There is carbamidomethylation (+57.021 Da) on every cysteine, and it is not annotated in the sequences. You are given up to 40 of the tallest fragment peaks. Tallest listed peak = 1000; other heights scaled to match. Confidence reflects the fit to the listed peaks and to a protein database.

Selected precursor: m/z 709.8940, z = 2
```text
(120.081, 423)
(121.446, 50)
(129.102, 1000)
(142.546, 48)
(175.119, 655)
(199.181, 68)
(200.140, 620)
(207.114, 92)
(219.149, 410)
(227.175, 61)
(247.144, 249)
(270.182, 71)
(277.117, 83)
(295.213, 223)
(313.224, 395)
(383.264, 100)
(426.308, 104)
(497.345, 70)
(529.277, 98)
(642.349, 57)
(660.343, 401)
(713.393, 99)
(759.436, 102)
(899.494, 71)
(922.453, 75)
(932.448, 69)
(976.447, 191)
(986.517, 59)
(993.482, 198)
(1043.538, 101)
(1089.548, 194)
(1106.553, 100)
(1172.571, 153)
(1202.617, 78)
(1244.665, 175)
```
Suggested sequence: AKIIAFDEEARR
Confidence: 99%
Modified residues: none
Explained intensity: 56%
Ion assignments:
m/z 175.119: y1 +R
m/z 660.343: y5
m/z 993.482: y8 +AFD
m/z 1106.553: y9 +I
m/z 200.140: b2 +AK
m/z 313.224: b3 +I
m/z 426.308: b4 +I
m/z 497.345: b5 +A
m/z 759.436: b7 +FD
m/z 1244.665: b11
m/z 976.447: y8-NH3
m/z 1202.617: y10-NH3
m/z 295.213: b3-H2O
m/z 199.181: internal II-CO
m/z 227.175: internal II
m/z 120.081: imm F

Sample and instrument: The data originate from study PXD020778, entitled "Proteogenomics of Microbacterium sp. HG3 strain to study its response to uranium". This one is from Microbacterium sp. Recorded for this sample: strain: HG3. The enzyme used for digestion was trypsin. The experiment used Q Exactive HF as its mass spectrometer.